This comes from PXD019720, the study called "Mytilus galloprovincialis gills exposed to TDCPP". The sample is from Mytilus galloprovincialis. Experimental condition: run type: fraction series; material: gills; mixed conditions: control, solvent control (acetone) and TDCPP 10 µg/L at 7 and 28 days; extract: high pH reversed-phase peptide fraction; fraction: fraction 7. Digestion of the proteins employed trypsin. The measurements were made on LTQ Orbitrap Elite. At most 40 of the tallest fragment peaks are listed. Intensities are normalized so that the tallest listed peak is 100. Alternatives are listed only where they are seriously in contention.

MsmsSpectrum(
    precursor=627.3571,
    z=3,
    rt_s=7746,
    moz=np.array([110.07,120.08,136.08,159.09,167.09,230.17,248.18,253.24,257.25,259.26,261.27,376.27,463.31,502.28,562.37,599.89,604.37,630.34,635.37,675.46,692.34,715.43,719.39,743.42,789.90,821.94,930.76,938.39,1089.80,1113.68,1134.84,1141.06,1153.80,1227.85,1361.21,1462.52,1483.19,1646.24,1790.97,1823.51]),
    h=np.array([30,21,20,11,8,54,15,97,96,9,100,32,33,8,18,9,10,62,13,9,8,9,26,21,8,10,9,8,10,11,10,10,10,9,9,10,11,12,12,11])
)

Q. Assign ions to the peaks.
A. 376.27: y(1)+ +K(+229.16); 463.31: y(2)+ +S; 562.37: y(3)+ +V; 675.46: y(4)+ +I; 502.28: b(4)+; 630.34: b(5)+ +Q; 743.42: b(6)+ +L; 715.43: a(6)+; 230.17: intact tag

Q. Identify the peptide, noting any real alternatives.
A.
#1 (+229.16)-SGGAQLLSDM(+15.99)IVSK(+229.16) (near certain, 99%)

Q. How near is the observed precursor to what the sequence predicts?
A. The error is +0.2 ppm, given a calculated m/z of 627.3570.

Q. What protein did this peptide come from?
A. Uncharacterized protein (MGAL_10B077567, A0A8B6HIW0), residues 446 to 459; the same sequence is also encoded elsewhere (other genes: 1).

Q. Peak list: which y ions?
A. y1, y2, y3 and y4.